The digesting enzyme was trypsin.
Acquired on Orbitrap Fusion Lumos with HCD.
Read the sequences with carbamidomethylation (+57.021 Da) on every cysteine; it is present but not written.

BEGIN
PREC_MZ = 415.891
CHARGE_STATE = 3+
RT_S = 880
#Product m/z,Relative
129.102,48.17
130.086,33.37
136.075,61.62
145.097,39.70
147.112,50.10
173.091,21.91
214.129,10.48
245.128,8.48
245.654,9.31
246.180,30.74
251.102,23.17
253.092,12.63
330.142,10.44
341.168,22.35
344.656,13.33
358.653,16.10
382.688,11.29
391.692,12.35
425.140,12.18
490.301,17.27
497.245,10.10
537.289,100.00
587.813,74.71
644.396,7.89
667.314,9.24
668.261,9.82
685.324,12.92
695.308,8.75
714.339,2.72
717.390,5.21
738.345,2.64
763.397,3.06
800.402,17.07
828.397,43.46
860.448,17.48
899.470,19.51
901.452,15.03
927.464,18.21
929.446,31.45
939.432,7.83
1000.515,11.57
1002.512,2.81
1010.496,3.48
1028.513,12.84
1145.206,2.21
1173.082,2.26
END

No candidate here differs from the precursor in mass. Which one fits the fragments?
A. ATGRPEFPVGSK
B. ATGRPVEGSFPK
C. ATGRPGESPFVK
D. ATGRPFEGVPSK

ATGRPGESPFVK, option C.

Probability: 0.99
Annotation:
147.112 y(1)
246.180 y(2)
490.301 y(4)
245.654 y(4)++
763.397 y(7)
860.448 y(8)
537.289 y(10)++
587.813 y(11)++
173.091 b(2)
129.102 y(1)-H2O
130.086 y(1)-NH3
738.345 b(8)-H2O
145.097 a(2)
214.129 int(GR)
245.128 int(PF)